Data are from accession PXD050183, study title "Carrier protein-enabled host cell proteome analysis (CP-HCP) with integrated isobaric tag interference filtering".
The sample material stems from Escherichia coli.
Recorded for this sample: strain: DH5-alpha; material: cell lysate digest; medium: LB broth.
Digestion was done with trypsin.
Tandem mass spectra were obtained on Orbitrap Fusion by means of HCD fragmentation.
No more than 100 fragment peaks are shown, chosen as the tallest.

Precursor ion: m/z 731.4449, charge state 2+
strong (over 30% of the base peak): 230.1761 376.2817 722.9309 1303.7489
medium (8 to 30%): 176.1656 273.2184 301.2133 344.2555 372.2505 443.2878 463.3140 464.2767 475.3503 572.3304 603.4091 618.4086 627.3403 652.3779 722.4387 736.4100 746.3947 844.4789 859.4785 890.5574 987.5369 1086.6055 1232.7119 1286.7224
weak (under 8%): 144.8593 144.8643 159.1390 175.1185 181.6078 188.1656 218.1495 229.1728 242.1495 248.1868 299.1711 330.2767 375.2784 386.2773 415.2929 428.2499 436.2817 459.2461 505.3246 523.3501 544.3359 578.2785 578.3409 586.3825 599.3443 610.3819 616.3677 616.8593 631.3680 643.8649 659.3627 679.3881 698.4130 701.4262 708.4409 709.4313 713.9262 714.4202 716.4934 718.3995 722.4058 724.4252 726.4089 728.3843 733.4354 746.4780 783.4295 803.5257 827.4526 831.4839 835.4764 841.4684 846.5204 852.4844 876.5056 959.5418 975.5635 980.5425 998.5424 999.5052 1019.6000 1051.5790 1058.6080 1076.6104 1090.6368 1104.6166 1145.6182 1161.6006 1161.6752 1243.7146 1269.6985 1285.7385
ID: [+229.1629]-AAAESSIQVK[+229.1629]
Match confidence: confident
Other contenders: -
Mods: a TMT 6/10/11-plex tag on the N-terminus and a TMT 6/10/11-plex tag on K10 | Bond coverage: 9 of 9 | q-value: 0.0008 | Protein: DNA-directed RNA polymerase subunit beta' (rpoC, P0A8T8) | Residues: 944-953 | Measured neutral mass: 1460.875 Da
Identified fragments:
273.2184,a1
301.2133,b1
344.2555,a2
372.2505,b2
376.2817,y1
415.2929,a3
443.2878,b3
475.3503,y2
544.3359,a4
572.3304,b4
586.3825,y3-NH3
603.4091,y3
631.3680,a5
659.3627,b5
716.4934,y4
718.3995,a6
722.4387,precursor-H2O^2
722.9309,precursor-NH3^2
728.3843,b6-H2O
746.3947,b6
803.5257,y5
831.4839,a7
841.4684,b7-H2O
859.4785,b7
890.5574,y6
959.5418,a8
987.5369,b8
1019.6000,y7
1058.6080,a9
1086.6055,b9
1090.6368,y8
1161.6752,y9
Looks chimeric with: [+229.1629]-AYYVGTDSK[+229.1629]/2 at m/z 731.41, with y2 463.3140, b2 464.2767, y3 578.3409, b3 627.3403, y4 679.3881, b4 726.4089, y5 736.4100, b5 783.4295, y6 835.4764, y7 998.5424, b7 999.5052